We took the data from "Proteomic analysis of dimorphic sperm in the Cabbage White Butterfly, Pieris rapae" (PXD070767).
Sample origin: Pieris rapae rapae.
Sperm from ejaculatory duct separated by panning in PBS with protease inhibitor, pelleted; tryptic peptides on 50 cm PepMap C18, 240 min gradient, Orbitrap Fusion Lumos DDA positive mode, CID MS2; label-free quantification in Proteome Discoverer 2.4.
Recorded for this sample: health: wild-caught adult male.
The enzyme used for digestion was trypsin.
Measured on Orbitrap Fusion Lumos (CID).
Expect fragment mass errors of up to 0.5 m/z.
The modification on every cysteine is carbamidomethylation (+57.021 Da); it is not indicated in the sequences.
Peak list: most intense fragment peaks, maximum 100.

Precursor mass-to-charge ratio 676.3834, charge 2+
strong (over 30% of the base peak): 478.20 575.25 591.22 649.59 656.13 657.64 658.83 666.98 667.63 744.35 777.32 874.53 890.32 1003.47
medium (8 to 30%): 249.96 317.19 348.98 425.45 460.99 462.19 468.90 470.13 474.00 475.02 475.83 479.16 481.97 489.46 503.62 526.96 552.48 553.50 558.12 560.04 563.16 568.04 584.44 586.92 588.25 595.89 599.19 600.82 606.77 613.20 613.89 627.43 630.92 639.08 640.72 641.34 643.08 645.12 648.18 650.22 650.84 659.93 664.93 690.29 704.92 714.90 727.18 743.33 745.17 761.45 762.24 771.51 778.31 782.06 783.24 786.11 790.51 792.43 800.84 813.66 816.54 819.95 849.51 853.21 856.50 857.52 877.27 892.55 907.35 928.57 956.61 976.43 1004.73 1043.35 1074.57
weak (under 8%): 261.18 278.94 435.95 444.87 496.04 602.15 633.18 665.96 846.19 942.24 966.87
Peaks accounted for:
ion	m/z
y4	478.20
y5 +I	591.22
y6 +V	690.29
y7 +S	777.32
y8 +L	890.32
y9 +L	1003.47
y10 +A	1074.57
b3 +NYA	348.98
b4 +L	462.19
b5 +L	575.25
b8 +SVI	874.53
b2-NH3	261.18
b4-NH3	444.87
b5-NH3	558.12
b7-H2O	743.33
a2	249.96
p-H2O^2	666.98
y4 M+1	479.16
y7 M+1	778.31
Sequences that fit:
1. NYALLSVIPAYK (99%)
Modified residues: none
Precursor mass error: -1.8 ppm
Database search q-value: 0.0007
Order taken from the database: N1-Y2, P9-K12